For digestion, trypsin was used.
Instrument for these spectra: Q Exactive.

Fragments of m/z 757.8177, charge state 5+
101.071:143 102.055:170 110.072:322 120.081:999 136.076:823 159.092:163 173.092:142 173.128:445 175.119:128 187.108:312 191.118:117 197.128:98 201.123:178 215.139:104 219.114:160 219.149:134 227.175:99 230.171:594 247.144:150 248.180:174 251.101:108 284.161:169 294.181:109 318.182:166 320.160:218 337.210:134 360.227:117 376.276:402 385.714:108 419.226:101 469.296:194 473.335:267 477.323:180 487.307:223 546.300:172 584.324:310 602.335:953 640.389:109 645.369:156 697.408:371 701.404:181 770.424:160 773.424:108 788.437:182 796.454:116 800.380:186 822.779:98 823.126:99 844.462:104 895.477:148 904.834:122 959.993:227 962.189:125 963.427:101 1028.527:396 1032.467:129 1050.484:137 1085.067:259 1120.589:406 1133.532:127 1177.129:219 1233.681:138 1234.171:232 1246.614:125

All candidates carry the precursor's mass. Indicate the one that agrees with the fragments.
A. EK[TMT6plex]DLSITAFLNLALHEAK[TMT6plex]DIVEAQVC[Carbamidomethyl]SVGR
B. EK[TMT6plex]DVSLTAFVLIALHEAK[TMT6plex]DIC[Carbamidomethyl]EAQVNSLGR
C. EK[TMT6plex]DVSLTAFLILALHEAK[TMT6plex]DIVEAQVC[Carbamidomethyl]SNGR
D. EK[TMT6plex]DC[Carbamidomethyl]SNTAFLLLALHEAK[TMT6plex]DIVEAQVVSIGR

B, peptide EK[TMT6plex]DVSLTAFVLIALHEAK[TMT6plex]DIC[Carbamidomethyl]EAQVNSLGR. Totals of matched b and y ions: 3 for A, 21 for B, 7 for C and 4 for D.

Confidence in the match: 0.99
What each peak is: y1 = 175.119; y5 = 546.300; y6 = 645.369; y7 = 773.424; y8 = 844.462; y10 = 1133.532; y11 = 1246.614; y14++ = 895.477; y15++ = 959.993; y16++ = 1028.527; y17++ = 1085.067; y18++ = 1120.589; y19++ = 1177.129; y20++ = 1233.681; y20+++ = 822.779; y22+++ = 904.834; y24+++ = 962.189; b2 = 487.307; b3 = 602.335; b4 = 701.404; b5 = 788.437; b2-H2O = 469.296; b3-H2O = 584.324; b5-H2O = 770.424; b5-H2O++ = 385.714; a1 = 102.055; internal TA = 173.092; internal SL-CO = 173.128; internal VS = 187.108; internal AF-CO = 191.118; internal LT-H2O = 197.128; internal SL = 201.123; internal LT = 215.139; internal AF = 219.114; internal FV-CO = 219.149; internal LI = 227.175; internal FV = 247.144; internal AFV = 318.182; internal TAF = 320.160; internal FVL = 360.227; internal TAFV = 419.226; Q immonium = 101.071; H immonium = 110.072; F immonium = 120.081; cleaved tag = 230.171